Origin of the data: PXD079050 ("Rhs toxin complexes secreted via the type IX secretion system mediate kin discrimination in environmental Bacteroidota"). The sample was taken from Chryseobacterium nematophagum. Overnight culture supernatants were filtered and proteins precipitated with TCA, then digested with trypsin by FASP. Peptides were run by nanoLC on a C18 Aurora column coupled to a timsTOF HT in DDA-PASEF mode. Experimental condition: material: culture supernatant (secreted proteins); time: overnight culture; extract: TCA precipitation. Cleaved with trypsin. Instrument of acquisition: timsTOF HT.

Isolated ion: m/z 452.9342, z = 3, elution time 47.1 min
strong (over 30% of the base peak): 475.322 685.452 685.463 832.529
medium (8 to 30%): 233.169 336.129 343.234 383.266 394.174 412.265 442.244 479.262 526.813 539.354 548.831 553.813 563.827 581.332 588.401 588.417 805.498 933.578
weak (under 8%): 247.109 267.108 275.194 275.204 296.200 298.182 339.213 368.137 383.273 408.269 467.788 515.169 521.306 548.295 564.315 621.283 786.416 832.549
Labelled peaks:
275.204,y2 +KK
475.322,y4 +SL
588.401,y5 +L
685.463,y6 +P
343.234,y6++
832.529,y7 +F
933.578,y8 +T
548.831,y9++ +Y
233.169,a2
539.354,PLSLK internal
Top candidate: FLYTFPLSLKK, probability 99%
PTMs: none; Monoisotopic mass: 1355.7853 Da; Precursor mass error: -3.3 ppm; Backbone bonds with an ion: 7 of 10; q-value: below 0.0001; Stretches of unproven order: F1-L2, S8-L9